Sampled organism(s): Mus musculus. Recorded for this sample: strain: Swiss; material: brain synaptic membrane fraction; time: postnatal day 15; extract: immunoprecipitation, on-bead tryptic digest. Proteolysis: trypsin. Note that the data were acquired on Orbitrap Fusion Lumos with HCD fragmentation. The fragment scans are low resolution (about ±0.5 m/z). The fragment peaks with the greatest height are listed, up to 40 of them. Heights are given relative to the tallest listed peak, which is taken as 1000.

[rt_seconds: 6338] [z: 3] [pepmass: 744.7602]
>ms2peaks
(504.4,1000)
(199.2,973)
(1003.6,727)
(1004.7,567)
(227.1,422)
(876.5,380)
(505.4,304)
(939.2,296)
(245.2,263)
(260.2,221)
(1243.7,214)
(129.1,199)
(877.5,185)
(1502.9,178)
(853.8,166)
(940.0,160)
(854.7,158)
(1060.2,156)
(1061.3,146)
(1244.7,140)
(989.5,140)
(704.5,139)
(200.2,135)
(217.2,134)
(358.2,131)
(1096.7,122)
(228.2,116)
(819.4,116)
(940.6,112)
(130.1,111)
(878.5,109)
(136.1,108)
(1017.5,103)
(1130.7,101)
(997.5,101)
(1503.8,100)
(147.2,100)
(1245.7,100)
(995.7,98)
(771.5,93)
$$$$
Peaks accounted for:
147.2	y1
260.2	y2
504.4	y4
704.5	y6
819.4	y7
876.5	y8
989.5	y9
853.8	y15²⁺
939.2	y17²⁺
1003.6	y18²⁺
1060.2	y19²⁺
227.1	b2
997.5	b9
1096.7	b10
1243.7	b11
129.1	y1-H2O
199.2	a2
505.4	y4 13C
877.5	y8 13C
1244.7	b11 13C
Assignment: LLEGLSLRDVFLGDTVPFIK
Confidence: 99%
Runners-up: none
Modifications: none; Bonds covered: 13 of 19; Protein match: PDZ domain-containing protein 8 (Pdzd8, B9EJ80); Location: 138-157; Taxon: Mus musculus; Measured neutral mass: 2231.259 Da